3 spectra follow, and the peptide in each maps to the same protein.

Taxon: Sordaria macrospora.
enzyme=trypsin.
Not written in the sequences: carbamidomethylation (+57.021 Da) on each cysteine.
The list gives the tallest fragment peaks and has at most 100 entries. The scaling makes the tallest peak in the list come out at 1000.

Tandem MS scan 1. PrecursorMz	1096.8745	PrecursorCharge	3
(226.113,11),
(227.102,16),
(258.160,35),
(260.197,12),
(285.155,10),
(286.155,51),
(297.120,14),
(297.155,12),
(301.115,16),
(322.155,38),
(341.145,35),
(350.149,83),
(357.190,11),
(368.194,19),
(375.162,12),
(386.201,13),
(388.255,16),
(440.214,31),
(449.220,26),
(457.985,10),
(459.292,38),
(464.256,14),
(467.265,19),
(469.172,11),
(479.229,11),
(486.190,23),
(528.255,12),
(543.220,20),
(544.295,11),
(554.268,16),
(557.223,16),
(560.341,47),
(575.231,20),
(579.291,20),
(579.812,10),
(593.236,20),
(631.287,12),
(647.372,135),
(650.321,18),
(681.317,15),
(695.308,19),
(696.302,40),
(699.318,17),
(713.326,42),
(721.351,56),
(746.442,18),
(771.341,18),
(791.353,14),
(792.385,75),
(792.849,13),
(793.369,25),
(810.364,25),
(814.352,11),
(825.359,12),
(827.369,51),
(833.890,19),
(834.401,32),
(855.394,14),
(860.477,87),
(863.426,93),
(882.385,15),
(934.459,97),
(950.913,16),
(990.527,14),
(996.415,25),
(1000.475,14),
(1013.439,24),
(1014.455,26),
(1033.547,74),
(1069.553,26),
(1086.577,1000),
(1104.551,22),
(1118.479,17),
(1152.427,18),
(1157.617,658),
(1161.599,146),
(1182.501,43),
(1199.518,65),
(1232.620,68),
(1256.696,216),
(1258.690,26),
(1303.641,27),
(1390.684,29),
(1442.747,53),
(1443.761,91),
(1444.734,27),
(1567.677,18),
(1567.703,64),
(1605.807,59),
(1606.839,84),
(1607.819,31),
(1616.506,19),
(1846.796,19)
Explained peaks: 260.20 (y2); 388.26 (y3); 459.29 (y4); 560.34 (y5); 647.37 (y6); 746.44 (y7); 860.48 (y8); 1086.58 (y10); 1157.62 (y11); 1256.70 (y12); 1442.75 (y13); 1605.81 (y14); 301.12 (b3); 486.19 (b5); 543.22 (b6); 713.33 (b8); 827.37 (b9); 1013.44 (b10); 1199.52 (b11); 1069.55 (y10-NH3); 469.17 (b5-NH3); 695.31 (b8-H2O); 696.30 (b8-NH3); 996.42 (b10-NH3); 1182.50 (b11-NH3); 1567.70 (b15-NH3); 227.10 (int(PE)); 258.16 (int(WV-CO)); 285.16 (int(GIN)); 286.16 (int(WV)); 322.16 (int(YW-CO)); 341.15 (int(PEN)); 350.15 (int(YW)); 357.19 (int(WGL)); 386.20 (int(GLNT)); 440.21 (int(PENV)); 449.22 (int(VYW)); 1443.76 (y13 isotope)
Interpretation: GDQGQGGINWWGLNTVYWVAPENVSTAQLK (99%)

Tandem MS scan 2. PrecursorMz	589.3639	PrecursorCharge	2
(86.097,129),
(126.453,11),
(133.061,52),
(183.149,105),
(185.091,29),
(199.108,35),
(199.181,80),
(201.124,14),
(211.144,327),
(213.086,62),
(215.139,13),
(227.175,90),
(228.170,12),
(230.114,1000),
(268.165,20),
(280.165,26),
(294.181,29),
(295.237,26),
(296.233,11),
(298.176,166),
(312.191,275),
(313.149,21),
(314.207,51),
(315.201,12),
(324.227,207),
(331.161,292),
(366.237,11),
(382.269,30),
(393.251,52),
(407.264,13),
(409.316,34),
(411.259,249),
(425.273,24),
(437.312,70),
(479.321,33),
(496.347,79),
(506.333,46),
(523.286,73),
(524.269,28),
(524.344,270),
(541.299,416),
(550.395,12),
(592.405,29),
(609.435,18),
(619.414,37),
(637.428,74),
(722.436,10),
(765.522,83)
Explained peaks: 133.06 (y1); 230.11 (y2); 331.16 (y3); 541.30 (y5); 227.18 (b2); 314.21 (b3); 411.26 (b4); 524.34 (b5); 637.43 (b6); 213.09 (y2-NH3); 313.15 (y3-H2O); 523.29 (y5-H2O); 524.27 (y5-NH3); 393.25 (b4-H2O); 506.33 (b5-H2O); 619.41 (b6-H2O); 199.18 (a2); 496.35 (a5); 609.44 (a6); 183.15 (int(PL-CO)); 185.09 (int(SP)); 199.11 (int(TP)); 201.12 (int(IS)); 211.14 (int(PL)); 215.14 (int(IT)); 280.17 (int(ISP-H2O)); 294.18 (int(PIT-H2O)); 298.18 (int(ISP)); 312.19 (int(PIT)); 324.23 (int(PLL)); 425.27 (int(LPIT)); 437.31 (int(LLPI)); 86.10 (L/I immonium)
Interpretation: IISPLLPITPN (99%)

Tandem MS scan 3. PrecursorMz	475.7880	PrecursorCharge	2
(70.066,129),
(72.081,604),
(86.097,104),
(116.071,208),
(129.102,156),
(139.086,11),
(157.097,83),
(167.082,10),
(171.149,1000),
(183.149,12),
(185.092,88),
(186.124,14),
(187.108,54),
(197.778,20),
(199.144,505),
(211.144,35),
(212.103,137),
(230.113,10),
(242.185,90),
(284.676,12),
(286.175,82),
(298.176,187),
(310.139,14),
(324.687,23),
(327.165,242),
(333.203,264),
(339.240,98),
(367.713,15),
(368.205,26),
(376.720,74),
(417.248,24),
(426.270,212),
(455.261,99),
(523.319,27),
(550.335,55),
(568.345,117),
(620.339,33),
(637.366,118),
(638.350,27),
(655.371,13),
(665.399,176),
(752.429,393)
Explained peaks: 116.07 (y1); 230.11 (y2); 327.17 (y3); 455.26 (y4); 568.35 (y5); 284.68 (y5 2+); 665.40 (y6); 333.20 (y6 2+); 752.43 (y7); 376.72 (y7 2+); 199.14 (b2); 286.18 (b3); 212.10 (y2-H2O); 310.14 (y3-NH3); 324.69 (y6-NH3 2+); 367.71 (y7-H2O 2+); 368.21 (y7-NH3 2+); 417.25 (y8-H2O 2+); 171.15 (a2); 157.10 (int(SP-CO)); 167.08 (int(SP-H2O)); 183.15 (int(PL-CO)); 185.09 (int(SP)); 187.11 (int(VS)); 211.14 (int(PL)); 242.19 (int(LK)); 298.18 (int(SPL)); 339.24 (int(PLK)); 426.27 (int(SPLK)); 550.34 (int(PLKPN)); 70.07 (P immonium); 72.08 (V immonium); 86.10 (L/I immonium)
Interpretation: VVSPLKPNP (99%)

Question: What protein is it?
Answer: Uncharacterized protein (SMACR_08662, A0A8S8ZLD6).

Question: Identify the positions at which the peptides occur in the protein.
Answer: IISPLLPITPN (174-184), VVSPLKPNP (330-338), GDQGQGGINWWGLNTVYWVAPENVSTAQLK (393-422).

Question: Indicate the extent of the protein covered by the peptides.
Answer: Residue count: 50 covered of 450 total (11%).